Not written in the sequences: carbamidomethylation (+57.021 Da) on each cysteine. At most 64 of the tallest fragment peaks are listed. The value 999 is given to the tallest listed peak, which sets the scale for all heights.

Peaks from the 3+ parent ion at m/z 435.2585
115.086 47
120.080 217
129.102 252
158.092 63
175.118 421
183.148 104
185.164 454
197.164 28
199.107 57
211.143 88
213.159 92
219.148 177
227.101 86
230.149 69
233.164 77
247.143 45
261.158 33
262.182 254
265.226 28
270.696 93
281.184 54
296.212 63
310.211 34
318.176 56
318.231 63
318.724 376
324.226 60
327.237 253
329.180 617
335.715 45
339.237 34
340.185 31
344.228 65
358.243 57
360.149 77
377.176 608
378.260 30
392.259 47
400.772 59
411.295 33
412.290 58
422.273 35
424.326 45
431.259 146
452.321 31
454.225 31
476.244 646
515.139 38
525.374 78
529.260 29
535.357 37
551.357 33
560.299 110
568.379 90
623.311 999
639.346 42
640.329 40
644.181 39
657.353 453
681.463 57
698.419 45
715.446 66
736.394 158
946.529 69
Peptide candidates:
1. KTKPIIFVSDR (99%)
Modified residues: none | Theoretical neutral mass: 1302.7660 Da | Bond coverage: 7 of 10 | Source protein: Calpain-3 (CAPN3, P20807) | Precursor neutral mass: 1302.754 Da | Stretches of unproven order: K1-T2, P4-I5, S9-D10
Annotated peaks: 623.311: y5; 476.244: y4; 377.176: y3; 175.118: y1; 120.080: Imm-F; 219.148: b4-H2O++; 736.394: y6; 183.148: PI-CO internal; 568.379: b5; 211.143: PI internal; 233.164: IF-CO internal; 360.149: y3-NH3; 946.529: y8; 230.149: b2; 158.092: y1-NH3; 324.226: PII internal; 358.243: b3; 681.463: b6; 247.143: FV internal; 339.237: KPI internal; 551.357: b5-NH3; 261.158: IF internal; 452.321: KPII internal

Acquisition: The sample under study is from Homo sapiens. The sample was digested using trypsin. Precursors were fragmented using HCD.